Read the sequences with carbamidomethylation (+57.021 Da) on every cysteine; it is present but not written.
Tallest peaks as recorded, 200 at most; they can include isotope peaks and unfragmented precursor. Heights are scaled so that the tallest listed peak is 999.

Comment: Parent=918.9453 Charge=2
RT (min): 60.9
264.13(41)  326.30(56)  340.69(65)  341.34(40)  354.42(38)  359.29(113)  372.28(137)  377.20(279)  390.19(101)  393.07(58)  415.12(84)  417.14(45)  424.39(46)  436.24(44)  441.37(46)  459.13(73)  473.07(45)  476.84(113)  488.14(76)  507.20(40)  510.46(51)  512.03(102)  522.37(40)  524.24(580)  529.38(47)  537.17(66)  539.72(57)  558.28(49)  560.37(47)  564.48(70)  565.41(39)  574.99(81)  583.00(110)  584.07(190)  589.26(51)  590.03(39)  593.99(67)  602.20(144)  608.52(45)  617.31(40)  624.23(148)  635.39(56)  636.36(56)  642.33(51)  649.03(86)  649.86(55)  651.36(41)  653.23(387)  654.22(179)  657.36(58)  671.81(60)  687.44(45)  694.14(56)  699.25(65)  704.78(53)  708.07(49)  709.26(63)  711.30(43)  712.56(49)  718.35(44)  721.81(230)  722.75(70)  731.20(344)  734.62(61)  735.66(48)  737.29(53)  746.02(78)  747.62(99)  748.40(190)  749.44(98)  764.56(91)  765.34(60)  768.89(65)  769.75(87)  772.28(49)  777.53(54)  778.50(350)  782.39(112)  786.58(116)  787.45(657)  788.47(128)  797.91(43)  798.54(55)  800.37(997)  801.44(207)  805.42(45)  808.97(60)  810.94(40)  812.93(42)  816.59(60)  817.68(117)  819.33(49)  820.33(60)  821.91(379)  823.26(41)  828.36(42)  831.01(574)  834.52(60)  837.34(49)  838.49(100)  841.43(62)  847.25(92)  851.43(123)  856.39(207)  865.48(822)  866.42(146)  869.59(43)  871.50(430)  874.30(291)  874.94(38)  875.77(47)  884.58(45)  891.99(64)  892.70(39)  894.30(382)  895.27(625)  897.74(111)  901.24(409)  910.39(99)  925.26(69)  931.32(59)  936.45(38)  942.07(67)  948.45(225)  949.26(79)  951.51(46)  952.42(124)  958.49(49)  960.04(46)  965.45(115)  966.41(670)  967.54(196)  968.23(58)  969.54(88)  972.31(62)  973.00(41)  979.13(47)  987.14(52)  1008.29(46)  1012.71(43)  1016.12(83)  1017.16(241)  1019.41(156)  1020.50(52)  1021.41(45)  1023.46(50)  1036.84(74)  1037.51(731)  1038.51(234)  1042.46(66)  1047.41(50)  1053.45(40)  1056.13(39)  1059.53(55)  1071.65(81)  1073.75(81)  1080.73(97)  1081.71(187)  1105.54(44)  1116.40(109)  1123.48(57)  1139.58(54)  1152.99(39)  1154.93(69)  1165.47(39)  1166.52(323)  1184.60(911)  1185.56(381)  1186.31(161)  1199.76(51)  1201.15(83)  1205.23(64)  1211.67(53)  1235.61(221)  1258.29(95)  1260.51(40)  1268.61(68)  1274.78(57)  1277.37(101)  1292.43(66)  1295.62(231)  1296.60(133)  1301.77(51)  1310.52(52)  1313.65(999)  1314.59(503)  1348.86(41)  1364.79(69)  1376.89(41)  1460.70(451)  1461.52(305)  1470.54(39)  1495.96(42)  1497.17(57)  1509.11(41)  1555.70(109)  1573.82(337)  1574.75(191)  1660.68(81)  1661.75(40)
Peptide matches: {"ELTEEK[+6.0201]ETAFEFLSSA": "99%"}
Mass error: -0.6 ppm
Intensity explained: 48%
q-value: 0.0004
Taxon: Mus musculus
Residues the ladder does not order: E1-T3, K6-E7, S15-A16
Fragment ions:
| m/z | ion |
|---|---|
| 264.13 | y3 |
| 359.29 | y4-H2O |
| 377.20 | y4 |
| 524.24 | y5 |
| 602.20 | b5 |
| 653.23 | y6 |
| 654.22 | y6+i |
| 718.35 | b6-H2O |
| 747.62 | y13(2+) |
| 782.39 | y7-H2O |
| 787.45 | b13(2+) |
| 800.37 | y7 |
| 801.44 | y7+i |
| 831.01 | b14(2+) |
| 865.48 | b7 |
| 866.42 | b7+i |
| 871.50 | y8 |
| 948.45 | b8-H2O |
| 949.26 | b8-H2O+i |
| 966.41 | b8 |
| 967.54 | b8+i |
| 1019.41 | b9-H2O |
| 1037.51 | b9 |
| 1038.51 | b9+i |
| 1184.60 | b10 |
| 1185.56 | b10+i |
| 1235.61 | y11 |
| 1295.62 | b11-H2O |
| 1313.65 | b11 |
| 1314.59 | b11+i |
| 1460.70 | b12 |
| 1461.52 | b12+i |
| 1555.70 | b13-H2O |
| 1573.82 | b13 |
| 1574.75 | b13+i |
| 1660.68 | b14 |
| 1661.75 | b14+i |

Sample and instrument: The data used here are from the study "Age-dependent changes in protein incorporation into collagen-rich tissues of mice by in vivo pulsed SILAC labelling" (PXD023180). Sample origin: Mus musculus. Sample details: treatment: pulsed SILAC heavy lysine diet. Protease: trypsin. How were the ions fragmented? By CID. Expect fragment mass errors of up to 0.5 m/z.